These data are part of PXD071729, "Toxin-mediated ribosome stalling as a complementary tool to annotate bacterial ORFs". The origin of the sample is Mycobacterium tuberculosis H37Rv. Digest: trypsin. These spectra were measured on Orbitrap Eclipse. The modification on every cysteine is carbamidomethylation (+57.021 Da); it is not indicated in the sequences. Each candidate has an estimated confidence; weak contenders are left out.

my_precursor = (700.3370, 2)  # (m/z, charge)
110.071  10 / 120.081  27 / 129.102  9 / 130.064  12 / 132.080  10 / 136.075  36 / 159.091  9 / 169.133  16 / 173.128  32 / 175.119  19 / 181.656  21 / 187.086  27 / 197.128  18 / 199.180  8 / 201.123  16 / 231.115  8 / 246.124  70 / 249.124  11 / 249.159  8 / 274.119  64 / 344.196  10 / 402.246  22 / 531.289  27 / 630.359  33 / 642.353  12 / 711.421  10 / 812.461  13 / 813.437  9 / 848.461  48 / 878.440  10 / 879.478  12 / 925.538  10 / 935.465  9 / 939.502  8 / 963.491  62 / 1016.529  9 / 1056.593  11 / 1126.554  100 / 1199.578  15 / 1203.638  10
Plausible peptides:
1. SWYDFAVEGIGR (prob. 0.99)
PTMs: none
Calculated mass: 1398.6568 Da
Share of listed intensity explained: 59%
Cleavages seen: 7 of 11
Source protein: Putative aminoglycoside phosphotransferase (Rv3168, P9WI99)
Residues: 208-219
Taxon: Mycobacterium tuberculosis
Peak labels: 1126.55 -> y10; 246.12 -> a2; 274.12 -> b2; 963.49 -> y9; 848.46 -> y8; 136.08 -> Imm-Y; 630.36 -> y6; 531.29 -> y5; 120.08 -> Imm-F; 402.25 -> y4; 175.12 -> y1; 159.09 -> Imm-W